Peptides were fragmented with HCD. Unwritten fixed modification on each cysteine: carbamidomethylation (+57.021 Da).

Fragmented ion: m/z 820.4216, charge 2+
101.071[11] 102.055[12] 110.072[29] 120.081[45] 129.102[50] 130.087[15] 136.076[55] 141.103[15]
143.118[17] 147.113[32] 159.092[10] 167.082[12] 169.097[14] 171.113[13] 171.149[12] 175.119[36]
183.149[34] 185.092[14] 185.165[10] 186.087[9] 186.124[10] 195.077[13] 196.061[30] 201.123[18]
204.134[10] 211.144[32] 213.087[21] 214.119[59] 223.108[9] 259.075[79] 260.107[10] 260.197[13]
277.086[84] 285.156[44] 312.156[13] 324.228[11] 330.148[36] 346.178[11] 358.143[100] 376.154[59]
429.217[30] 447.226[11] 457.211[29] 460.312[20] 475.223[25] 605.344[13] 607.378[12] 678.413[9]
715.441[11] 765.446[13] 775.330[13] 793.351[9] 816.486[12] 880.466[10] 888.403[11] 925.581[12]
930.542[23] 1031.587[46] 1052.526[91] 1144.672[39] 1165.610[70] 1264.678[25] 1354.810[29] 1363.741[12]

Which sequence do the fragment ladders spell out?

At charge 2+, a precursor m/z of 820.4216 gives a neutral mass of 1638.829 Da.

y-ion ladder, read starting at the C-terminus, from H2O plus a proton (19.018):
y1 147.113: +128.095 = K
y2 260.197: +113.084 = L/I
y4 460.312: +200.115 = tentatively L/I + S, or T + V, order unknown
y5 607.378: +147.066 = F
y6 678.413: +71.035 = A
y7 765.446: +87.033 = S
y8 880.466: +115.020 = D
y10 1052.526: +172.060 = tentatively D + G, order unknown
y11 1165.610: +113.084 = L/I
y12 1264.678: +99.068 = V
y13 1363.741: +99.063 = V
Mass difference, last y ion to MH+: 276.09 = tentatively E + F, or E + M(+15.99), order unknown

For the b series, read from the N-terminus and start from a proton (1.007):
b2 277.086: +276.079 = tentatively E + M(+15.99), order unknown
b3 376.154: +99.068 = V
b4 475.223: +99.069 = V

Partial sequence: [276.079]VVL[172.060]DSAF[200.115]LK. Any L could be I.

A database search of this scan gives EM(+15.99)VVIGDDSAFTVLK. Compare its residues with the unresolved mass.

EM(+15.99) weighs 276.078, for the gap of 276.079.
GD weighs 172.048, for the gap of 172.060.
TV weighs 200.116, for the gap of 200.115.
Calculated mass 1638.817 Da; observed 1638.829 Da.

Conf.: 0.90
Labelled peaks: 147.113 y1, 260.197 y2, 460.312 y4, 607.378 y5, 678.413 y6, 765.446 y7, 880.466 y8, 1052.526 y10, 1165.610 y11, 1264.678 y12, 1363.741 y13, 277.086 b2, 376.154 b3, 475.223 b4, 129.102 y1-H2O, 130.087 y1-NH3, 213.087 b2-CH4SO, 259.075 b2-H2O, 312.156 b3-CH4SO, 358.143 b3-H2O, 457.211 b4-H2O, 102.055 a1, 447.226 a4, 143.118 internal IG-CO, 171.113 internal IG, 201.123 internal TV, 346.178 internal M(+15.99)VV, 120.081 immonium F